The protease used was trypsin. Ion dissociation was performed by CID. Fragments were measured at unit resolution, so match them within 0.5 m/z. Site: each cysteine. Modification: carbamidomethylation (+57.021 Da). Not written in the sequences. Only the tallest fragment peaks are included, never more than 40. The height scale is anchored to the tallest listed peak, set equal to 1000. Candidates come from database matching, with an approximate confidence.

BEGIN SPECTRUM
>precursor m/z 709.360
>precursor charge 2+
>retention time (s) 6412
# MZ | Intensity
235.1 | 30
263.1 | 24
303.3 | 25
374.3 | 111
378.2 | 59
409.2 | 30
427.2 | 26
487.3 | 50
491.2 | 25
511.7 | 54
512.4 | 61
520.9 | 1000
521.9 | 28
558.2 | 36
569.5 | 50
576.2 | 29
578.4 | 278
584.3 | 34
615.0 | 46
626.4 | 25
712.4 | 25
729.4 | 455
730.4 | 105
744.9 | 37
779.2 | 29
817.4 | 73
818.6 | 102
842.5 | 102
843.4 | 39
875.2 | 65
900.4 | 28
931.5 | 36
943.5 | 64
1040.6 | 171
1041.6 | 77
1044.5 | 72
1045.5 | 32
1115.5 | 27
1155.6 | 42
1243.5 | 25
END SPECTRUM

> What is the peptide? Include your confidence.
1) DFDPTIQNIAQR (0.99)

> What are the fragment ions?
a2 (235.1) | b2 (263.1) | y2 (303.3) | y3 (374.3) | b3 (378.2) | y4 (487.3) | y9++ (520.9) | b5-H2O (558.2) | b5 (576.2) | y10++ (578.4) | y5-NH3 (584.3) | y6-NH3 (712.4) | y6 (729.4) | y6 isotope (730.4) | b7 (817.4) | y7 (842.5) | y7 isotope (843.4) | b8 (931.5) | y8 (943.5) | y9 (1040.6) | y9 isotope (1041.6) | b9 (1044.5) | b9 isotope (1045.5) | b10 (1115.5) | y10 (1155.6) | b11 (1243.5)

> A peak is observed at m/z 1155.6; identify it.
m/z 1155.6, ion y10, the last 10 residues (DPTIQNIAQR), charge 1+.

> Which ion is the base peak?
The peak at m/z 520.9 comes from y9++, that is, the last 9 residues (PTIQNIAQR), charge 2+.

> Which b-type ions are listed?
b2, b3, b5, b7, b8, b9, b10 and b11.

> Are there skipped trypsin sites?
Missed sites: 0.